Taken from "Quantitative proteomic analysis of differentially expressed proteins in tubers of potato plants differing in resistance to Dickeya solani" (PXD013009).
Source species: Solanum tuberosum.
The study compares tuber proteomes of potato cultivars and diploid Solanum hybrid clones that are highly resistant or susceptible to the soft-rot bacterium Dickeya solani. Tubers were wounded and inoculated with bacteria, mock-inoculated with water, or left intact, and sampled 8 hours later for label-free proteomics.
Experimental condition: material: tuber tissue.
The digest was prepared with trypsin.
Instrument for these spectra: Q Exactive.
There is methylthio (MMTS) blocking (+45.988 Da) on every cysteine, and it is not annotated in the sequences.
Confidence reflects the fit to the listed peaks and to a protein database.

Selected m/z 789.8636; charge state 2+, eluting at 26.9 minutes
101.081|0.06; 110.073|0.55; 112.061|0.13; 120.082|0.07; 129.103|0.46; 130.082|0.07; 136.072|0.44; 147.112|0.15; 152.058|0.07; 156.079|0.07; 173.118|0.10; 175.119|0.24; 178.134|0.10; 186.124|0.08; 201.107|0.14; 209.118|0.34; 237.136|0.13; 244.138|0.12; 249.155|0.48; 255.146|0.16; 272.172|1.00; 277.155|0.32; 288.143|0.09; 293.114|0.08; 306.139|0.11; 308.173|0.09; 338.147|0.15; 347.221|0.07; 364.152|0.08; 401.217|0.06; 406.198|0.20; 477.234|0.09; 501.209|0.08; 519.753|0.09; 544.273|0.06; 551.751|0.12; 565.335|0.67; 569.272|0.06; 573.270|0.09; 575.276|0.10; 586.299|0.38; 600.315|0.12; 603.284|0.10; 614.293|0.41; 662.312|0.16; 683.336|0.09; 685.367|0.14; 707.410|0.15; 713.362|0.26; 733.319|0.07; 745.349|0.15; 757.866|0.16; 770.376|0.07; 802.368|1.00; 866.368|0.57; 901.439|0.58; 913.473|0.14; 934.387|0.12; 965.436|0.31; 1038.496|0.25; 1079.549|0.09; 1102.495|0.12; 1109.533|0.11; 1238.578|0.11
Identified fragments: 175.119 (y_1+), 272.172 (y_2+), 401.217 (y_3+), 575.276 (y_5+), 662.312 (y_6+), 866.368 (y_8+), 965.436 (y_9+), 1102.495 (y_10+), 551.751 (y_10++), 733.319 (y_13++), 277.155 (b_2+), 406.198 (b_3+), 477.234 (b_4+), 614.293 (b_5+), 713.362 (b_6+), 770.376 (b_7+), 255.146 (y_2-NH3+), 745.349 (y_7-CH4SO+), 802.368 (y_8-CH4SO+), 901.439 (y_9-CH4SO+), 1038.496 (y_10-CH4SO+), 519.753 (y_10-CH4SO++), 1109.533 (y_11-CH4SO+), 1238.578 (y_12-CH4SO+), 586.299 (a_5+), 685.367 (a_6+), 757.866 (parent-CH4SO++), 308.173 (internal-AHV), 338.147 (internal-EAH), 364.152 (internal-YEA), 501.209 (internal-YEAH), 110.073 (immonium H)
Sequence: IYEAHVGM[+15.9949]SSSEPR
ID confidence: 99%
Modified residues: oxidation on M8 | Chemical formula: C66H103N19O24S | Monoisotopic mass: 1577.7144 Da | Precursor mass error: -1.1 ppm | Backbone bonds with an ion: 12 of 13 | Precursor neutral mass: 1577.713 Da